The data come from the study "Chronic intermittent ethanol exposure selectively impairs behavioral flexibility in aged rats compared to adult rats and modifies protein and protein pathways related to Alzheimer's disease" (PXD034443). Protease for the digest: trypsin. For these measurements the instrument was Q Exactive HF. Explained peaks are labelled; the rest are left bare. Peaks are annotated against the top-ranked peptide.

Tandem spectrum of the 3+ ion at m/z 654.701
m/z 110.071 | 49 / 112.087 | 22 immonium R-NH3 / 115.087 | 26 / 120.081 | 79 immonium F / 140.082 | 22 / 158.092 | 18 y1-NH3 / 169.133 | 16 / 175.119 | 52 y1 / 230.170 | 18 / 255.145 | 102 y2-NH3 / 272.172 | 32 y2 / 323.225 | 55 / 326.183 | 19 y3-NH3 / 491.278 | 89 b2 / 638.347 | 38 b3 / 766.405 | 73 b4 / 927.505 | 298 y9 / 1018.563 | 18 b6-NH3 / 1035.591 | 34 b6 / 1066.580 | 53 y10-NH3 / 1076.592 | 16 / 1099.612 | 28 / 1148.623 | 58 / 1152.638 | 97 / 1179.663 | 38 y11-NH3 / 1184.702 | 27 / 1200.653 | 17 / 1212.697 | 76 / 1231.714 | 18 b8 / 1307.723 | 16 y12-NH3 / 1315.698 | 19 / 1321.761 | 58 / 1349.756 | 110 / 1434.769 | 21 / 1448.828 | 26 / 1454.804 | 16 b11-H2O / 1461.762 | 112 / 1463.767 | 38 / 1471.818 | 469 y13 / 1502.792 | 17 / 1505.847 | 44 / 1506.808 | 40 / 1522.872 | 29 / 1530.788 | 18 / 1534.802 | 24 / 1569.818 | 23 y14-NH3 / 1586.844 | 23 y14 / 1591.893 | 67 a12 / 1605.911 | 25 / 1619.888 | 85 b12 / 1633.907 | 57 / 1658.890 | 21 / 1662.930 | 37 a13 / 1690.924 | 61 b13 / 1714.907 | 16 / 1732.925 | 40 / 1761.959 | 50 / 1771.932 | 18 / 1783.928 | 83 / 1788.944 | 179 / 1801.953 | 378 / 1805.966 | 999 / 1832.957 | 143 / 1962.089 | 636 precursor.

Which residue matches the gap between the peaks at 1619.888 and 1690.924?
Observed 71.036, residue mass 71.037, matched to alanine (A).

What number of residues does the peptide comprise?
15 residues.

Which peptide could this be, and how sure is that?
[TMTpro]-ADFQLRPVPSGFAPR (high, 99%)